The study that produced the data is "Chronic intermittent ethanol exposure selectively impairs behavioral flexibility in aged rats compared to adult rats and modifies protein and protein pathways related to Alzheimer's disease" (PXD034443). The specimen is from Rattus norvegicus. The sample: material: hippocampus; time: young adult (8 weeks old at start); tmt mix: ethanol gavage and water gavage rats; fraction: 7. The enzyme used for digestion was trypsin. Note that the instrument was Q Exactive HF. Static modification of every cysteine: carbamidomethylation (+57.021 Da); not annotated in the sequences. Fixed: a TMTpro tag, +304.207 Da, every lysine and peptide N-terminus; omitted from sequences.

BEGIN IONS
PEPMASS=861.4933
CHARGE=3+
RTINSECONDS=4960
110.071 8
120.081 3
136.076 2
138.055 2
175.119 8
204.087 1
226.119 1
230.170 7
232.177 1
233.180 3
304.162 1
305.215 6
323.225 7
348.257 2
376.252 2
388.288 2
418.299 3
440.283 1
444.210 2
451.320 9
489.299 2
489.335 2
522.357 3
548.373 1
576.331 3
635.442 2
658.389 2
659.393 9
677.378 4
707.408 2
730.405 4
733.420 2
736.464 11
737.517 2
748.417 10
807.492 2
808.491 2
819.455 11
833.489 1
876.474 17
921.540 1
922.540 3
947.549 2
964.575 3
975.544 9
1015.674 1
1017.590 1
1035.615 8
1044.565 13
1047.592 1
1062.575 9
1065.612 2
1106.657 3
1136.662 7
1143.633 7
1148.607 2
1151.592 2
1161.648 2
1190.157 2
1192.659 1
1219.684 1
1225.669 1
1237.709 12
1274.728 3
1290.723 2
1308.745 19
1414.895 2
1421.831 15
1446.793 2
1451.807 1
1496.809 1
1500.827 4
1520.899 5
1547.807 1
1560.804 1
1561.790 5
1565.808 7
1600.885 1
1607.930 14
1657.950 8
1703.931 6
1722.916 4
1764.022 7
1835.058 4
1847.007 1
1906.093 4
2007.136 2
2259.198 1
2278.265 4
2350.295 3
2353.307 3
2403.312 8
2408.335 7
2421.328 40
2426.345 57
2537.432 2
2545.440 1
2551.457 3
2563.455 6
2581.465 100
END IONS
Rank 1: PSSTAAGVSVIATTALDKER (0.99)
Modified residues: only the fixed ones; Formula: C99[13C]14H194N26[15N]4O37; Theoretical neutral mass: 2581.4572 Da; Mass error: +0.3 ppm; Matched intensity: 38%; Bonds covered: 17 of 19; Order not fixed by the main ion series: P1-S2, L16-D17
Ions assigned: 175.12 y1; 304.16 y2; 305.22 intact tag; 489.30 b2; 576.33 b3; 677.38 b4; 730.41 b5-H2O; 736.46 y3; 748.42 b5; 819.46 b6; 876.47 b7; 947.55 y5-NH3; 964.58 y5; 975.54 b8; 1035.62 y6; 1044.57 b9-H2O; 1047.59 y18++; 1062.58 b9; 1136.66 y7; 1143.63 b10-H2O; 1161.65 b10; 1237.71 y8; 1274.73 b11; 1308.75 y9; 1421.83 y10; 1520.90 y11; 1600.89 b15-H2O; 1607.93 y12; 1764.02 y14; 1835.06 y15; 1847.01 b17; 1906.09 y16; 2007.14 y17; 2408.34 b19